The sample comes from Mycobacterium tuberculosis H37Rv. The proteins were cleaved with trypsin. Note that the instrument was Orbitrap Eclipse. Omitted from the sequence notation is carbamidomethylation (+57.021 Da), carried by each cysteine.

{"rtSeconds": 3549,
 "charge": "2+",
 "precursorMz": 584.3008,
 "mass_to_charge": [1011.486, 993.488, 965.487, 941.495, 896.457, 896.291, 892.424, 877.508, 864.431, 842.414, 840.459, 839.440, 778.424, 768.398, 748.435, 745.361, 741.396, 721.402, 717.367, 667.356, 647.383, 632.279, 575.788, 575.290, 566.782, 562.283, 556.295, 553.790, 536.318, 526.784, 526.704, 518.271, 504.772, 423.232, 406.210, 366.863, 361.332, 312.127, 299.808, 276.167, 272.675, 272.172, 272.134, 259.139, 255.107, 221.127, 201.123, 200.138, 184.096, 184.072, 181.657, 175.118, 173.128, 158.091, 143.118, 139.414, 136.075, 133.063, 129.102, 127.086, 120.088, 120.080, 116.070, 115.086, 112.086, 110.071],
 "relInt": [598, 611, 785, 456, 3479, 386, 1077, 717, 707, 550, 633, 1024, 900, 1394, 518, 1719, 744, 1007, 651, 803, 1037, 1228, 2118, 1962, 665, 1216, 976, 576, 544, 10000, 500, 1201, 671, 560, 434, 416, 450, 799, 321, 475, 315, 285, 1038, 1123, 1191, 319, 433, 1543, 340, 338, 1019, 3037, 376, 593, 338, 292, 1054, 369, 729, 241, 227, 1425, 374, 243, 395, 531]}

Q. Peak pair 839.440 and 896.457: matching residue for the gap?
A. Delta = 57.017; match: glycine (G) (residue mass 57.021).

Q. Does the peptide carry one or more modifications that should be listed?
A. None.

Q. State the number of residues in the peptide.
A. 10 residues in total.

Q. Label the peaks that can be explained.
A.
- imm. R-NH3, 112.086
- imm. F, 120.080
- y1-NH3, 158.091
- y1, 175.118
- b2-NH3, 255.107
- y2-NH3, 259.139
- b2, 272.134
- y2, 276.167
- b3-NH3, 312.127
- y3-NH3, 406.210
- y3, 423.232
- y9-NH3^2+, 518.271
- y9^2+, 526.784
- y4, 536.318
- precursor-H2O^2+, 575.290
- precursor-NH3^2+, 575.788
- b6, 632.279
- y5, 667.356
- a7, 717.367
- b7, 745.361
- y6, 768.398
- y7, 839.440
- a8, 864.431
- b8, 892.424
- y8, 896.457
- a9, 965.487
- b9, 993.488

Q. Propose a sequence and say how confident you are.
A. DRGATMIFTR (confident)

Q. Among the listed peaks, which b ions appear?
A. b2, b6, b7, b8 and b9.

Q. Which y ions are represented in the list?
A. y1, y2, y3, y4, y5, y6, y7, y8 and y9.